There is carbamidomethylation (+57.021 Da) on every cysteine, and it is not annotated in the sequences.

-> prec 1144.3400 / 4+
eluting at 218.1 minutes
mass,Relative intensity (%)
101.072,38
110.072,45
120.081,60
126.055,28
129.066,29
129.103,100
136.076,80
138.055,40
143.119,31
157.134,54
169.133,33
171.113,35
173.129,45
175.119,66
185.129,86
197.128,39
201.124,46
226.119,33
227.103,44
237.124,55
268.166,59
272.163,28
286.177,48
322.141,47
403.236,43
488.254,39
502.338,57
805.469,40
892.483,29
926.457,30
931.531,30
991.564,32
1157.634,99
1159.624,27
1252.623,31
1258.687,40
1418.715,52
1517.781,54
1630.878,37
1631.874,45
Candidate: LATYGITVAELTGDHQLCKEEISATQIIVCTPEKWDIITR selected as M+1
ID confidence: 90%
PTMs: only the fixed ones
Molecular formula: C201H326N52O65S2
Monoisotopic mass: 4572.3244 Da
Bonds covered: 10 of 39
From protein: U5 small nuclear ribonucleoprotein 200 kDa helicase (SNRNP200, O75643)
Species: Homo sapiens
Observed mass: 4573.331 Da (M+1 peak)
Residues the ladder does not order: L1-A2, Y4-I27, P32-E33, K34-D36, I37-T39
Fragment matches: y1 (175.119), y4 (502.338), y7 (931.531), y9 (1157.634), y10 (1258.687), y11 (1418.715), y12 (1517.781), y13 (1630.878), b2 (185.129), b3 (286.177), b3-H2O (268.166), b5-H2O (488.254), a2 (157.134), int. GI-CO (143.119), int. GI (171.113), int. TV-CO (173.129), int. TV (201.124), int. PE (227.103), int. GIT (272.163), int. TYG (322.141), imm. Q (101.072), imm. H (110.072), imm. Y (136.076), y13 13C (1631.874)

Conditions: The sample was sourced from Homo sapiens. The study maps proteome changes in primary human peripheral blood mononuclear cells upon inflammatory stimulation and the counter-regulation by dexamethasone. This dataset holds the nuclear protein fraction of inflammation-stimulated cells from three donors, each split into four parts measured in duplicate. Sample conditions: material: peripheral blood mononuclear cells; treatment: inflammatory stimulation; extract: nuclear proteins; method: Q Exactive LC-MS/MS. Protease for the digest: trypsin. Fragmentation mode: HCD.